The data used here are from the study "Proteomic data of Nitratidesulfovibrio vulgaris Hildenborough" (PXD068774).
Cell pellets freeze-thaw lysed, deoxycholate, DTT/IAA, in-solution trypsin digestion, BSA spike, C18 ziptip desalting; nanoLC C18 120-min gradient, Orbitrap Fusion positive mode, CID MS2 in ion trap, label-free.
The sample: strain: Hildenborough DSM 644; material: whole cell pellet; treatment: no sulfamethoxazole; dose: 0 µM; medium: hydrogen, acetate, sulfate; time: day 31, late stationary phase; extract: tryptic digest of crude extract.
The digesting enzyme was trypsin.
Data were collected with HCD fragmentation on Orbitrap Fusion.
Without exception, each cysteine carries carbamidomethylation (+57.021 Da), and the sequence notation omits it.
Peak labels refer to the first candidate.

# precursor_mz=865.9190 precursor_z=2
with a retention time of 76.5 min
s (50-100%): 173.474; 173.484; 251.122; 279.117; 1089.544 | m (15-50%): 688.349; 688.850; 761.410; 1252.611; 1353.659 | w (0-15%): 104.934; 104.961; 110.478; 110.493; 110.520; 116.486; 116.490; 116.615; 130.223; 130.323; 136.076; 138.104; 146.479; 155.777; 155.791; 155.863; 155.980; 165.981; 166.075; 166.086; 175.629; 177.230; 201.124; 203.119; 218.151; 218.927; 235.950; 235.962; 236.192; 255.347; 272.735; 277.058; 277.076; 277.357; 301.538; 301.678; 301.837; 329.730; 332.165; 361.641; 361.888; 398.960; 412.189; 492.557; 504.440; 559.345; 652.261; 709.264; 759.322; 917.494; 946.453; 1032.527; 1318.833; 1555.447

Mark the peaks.
b2 279.117 | a2 251.122 | y11 1089.544 | y12 1252.611 | y7 761.410 | y13 1353.659 | y10 1032.527 | y9 917.494 | y2 218.151 | y5 559.345 | internal MVT 332.165 | imm Y 136.076 | y2-NH3 201.124

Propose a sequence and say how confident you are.
FMVTYGDGVSDIDIAK
Conf.: almost certain

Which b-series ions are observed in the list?
b2.

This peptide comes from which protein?
Glucose-1-phosphate cytidylyl-transferase (DVU_0072, Q72FZ1), residues 123 to 138.